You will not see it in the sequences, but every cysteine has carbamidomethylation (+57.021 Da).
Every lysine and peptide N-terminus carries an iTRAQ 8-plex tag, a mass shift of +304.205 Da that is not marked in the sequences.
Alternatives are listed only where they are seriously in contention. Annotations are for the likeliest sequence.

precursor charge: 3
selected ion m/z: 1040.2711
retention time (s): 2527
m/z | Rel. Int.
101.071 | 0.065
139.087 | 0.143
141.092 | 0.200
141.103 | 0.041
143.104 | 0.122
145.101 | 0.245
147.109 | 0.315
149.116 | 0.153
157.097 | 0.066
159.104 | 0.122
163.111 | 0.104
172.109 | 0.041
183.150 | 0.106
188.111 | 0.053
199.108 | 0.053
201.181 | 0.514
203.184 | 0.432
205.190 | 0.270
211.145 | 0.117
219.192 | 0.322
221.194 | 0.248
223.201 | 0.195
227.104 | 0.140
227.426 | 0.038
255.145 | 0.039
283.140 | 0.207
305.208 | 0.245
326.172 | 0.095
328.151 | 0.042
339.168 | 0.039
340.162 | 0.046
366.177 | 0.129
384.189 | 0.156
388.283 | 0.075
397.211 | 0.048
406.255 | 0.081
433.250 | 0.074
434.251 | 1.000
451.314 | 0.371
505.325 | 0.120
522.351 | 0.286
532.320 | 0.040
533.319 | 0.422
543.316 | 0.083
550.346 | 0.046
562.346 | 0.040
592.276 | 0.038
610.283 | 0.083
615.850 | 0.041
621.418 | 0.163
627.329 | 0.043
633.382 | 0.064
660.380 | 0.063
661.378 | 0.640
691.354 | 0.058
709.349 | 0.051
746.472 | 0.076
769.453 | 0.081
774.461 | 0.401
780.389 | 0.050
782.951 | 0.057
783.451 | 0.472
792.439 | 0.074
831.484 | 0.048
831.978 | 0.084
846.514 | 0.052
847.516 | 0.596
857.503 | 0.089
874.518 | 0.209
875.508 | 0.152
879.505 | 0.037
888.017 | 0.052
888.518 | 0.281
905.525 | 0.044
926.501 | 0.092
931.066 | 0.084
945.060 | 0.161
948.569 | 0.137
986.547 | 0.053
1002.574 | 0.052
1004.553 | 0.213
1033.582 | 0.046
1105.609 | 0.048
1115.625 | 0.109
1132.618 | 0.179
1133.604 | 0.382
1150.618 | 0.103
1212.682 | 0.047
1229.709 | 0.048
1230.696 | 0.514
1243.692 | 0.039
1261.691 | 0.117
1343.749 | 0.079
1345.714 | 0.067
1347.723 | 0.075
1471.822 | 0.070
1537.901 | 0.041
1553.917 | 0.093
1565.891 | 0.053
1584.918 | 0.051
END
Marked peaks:
101.071  immonium Q
183.150  internal PL-CO
199.108  internal TP
211.145  internal PL
227.104  internal PE
283.140  internal PGQ
305.208  whole tag
326.172  internal PEV
328.151  internal TPE
406.255  a1
434.251  b1
451.314  y1
505.325  a2
522.351  y2
533.319  b2
562.346  internal EK
610.283  internal PGQTPE
615.850  y9++
621.418  y3
633.382  a3
661.378  b3
746.472  a4
774.461  b4
783.451  b8++
792.439  internal TEEK
831.978  b9++
847.516  y5
857.503  b5-H2O
875.508  b5
879.505  b10-H2O++
888.518  b10++
945.060  b11++
948.569  y6
986.547  b6-H2O
1004.553  b6
1115.625  y8-H2O
1133.604  b7
1212.682  y9-H2O
1229.709  y17++
1230.696  y9
1537.901  a8
1553.917  y12
1565.891  b8
ID: EVQITEEKPLLPGQTPEVAK
Match probability: 99%
PTMs: only the fixed ones
Molecular formula: C119[13C]21H236N33[15N]3O42
Precursor error: -4.4 ppm
Explained intensity: 57%
Backbone bonds with an ion: 16 of 19
From protein: Protein NDRG2 (NDRG2, A0A8C2RU67)
Taxon: Capra hircus
Neutral mass: 3117.791 Da
Residues whose order the peaks leave open: P12-Q14, P16-E17

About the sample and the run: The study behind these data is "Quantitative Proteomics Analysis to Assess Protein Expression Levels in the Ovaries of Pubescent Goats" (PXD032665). Taxonomy: Capra hircus. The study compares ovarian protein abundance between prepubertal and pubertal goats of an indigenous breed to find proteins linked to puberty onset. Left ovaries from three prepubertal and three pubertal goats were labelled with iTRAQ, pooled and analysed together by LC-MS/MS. Experimental condition: strain: Anhui white goat; material: ovary; itraq mix: prepubertal and pubertal ovaries. The proteins underwent trypsin digestion. Instrument | Q Exactive HF.